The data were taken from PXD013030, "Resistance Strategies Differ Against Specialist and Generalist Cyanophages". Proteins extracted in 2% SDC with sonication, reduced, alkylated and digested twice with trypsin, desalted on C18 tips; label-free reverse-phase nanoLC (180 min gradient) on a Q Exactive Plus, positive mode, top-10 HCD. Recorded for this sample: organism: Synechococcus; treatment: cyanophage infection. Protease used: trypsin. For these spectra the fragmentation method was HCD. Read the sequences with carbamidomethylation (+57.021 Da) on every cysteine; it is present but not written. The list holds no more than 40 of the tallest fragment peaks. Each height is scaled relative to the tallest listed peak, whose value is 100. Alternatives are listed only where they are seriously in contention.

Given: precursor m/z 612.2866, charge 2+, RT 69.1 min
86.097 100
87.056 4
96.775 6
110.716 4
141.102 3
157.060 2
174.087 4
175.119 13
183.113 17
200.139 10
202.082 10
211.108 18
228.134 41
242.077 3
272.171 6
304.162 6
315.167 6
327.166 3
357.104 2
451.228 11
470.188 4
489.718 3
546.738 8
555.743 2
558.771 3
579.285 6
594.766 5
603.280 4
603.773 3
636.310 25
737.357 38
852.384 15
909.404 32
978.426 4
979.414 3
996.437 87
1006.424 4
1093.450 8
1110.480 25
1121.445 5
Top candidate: INSGDTGQFER, very high, 99%
Theoretical neutral mass: 1222.5578 Da; Cleavages seen: 10 of 10; Residues the ladder does not order: none
Matched peaks: 86.097 L/I immonium | 87.056 N immonium | 174.087 internal NS-28 | 175.119 y1 | 200.139 a2 | 202.082 internal NS | 211.108 b2-17 | 228.134 b2 | 304.162 y2 | 315.167 b3 | 451.228 y3 | 470.188 b5-17 | 489.718 y9-18^2 | 546.738 y10-18^2 | 555.743 y10^2 | 579.285 y4 | 603.280 precursor-18^2 | 603.773 precursor-17^2 | 636.310 y5 | 737.357 y6 | 852.384 y7 | 909.404 y8 | 978.426 y9-18 | 979.414 y9-17 | 996.437 y9 | 1093.450 y10-17 | 1110.480 y10